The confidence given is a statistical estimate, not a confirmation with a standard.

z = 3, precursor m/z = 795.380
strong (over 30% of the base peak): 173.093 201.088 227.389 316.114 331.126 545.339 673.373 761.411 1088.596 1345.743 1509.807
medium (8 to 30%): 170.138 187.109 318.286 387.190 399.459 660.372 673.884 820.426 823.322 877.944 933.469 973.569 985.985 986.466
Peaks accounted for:
- 545.339: y(4)
- 660.372: y(5)
- 761.411: y(6)
- 973.569: y(8)
- 1088.596: y(9)
- 1345.743: y(12)
- 673.373: y(12)(2+)
- 820.426: y(14)(2+)
- 877.944: y(15)(2+)
- 201.088: b(2)
- 316.114: b(3)
- 933.469: y(16)-17(2+)
- 173.093: a(2)
- 187.109: internal VS
- 331.126: internal SQD
Sequences that fit: {"AEDVSQDMYGSIDLVTDKIER": 0.99}
Formula: C100H162N26O39S
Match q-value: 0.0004
Precursor neutral mass: 2383.118 Da
Stretches of unproven order: A1-E2, V4-Q6, M8-Y9, G10-I12, L14-V15, K18-R21

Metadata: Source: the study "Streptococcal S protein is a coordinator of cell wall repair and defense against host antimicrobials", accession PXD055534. Organism: Streptococcus pneumoniae D39. Sample conditions: strain: D39; material: cell lysate; medium: C+Y medium; time: exponential phase (OD600 0.2); extract: GFP-Trap pull-down. Cleaved with trypsin. The mass spectrometer was Orbitrap Exploris 480.